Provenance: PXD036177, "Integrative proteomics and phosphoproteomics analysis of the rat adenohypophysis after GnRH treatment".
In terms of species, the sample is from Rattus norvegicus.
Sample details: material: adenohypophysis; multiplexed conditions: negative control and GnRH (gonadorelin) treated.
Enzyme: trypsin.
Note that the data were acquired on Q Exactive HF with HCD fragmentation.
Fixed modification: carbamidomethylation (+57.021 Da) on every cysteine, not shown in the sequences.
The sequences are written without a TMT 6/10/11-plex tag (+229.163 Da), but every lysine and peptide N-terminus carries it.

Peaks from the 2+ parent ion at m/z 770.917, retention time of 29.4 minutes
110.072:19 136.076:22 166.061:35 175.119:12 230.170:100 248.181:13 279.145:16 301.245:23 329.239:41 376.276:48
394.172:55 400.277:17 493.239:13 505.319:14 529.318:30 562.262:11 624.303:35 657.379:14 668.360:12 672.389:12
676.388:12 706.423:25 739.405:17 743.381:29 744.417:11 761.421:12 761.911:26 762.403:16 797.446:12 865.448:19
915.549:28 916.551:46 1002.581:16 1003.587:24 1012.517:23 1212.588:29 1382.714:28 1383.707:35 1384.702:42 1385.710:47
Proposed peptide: VAEFGSSEEK
How sure: secure, 99%
PTMs: only the fixed ones | Molecular formula: C62[13C]8H111N13[15N]2O23 | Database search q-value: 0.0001 | Protein's organism: Rattus norvegicus | Observed mass: 1539.819 Da | Order not fixed by the main ion series: G5-E8
Fragment assignments:
cleaved tag	230.170
a1+	301.245
b1+	329.239
y1+	376.276
b2+	400.277
y2+	505.319
b3+	529.318
b4+	676.388
p-H2O++	761.911
p-NH3++	762.403
y6+	865.448
y7+	1012.517
y9+	1212.588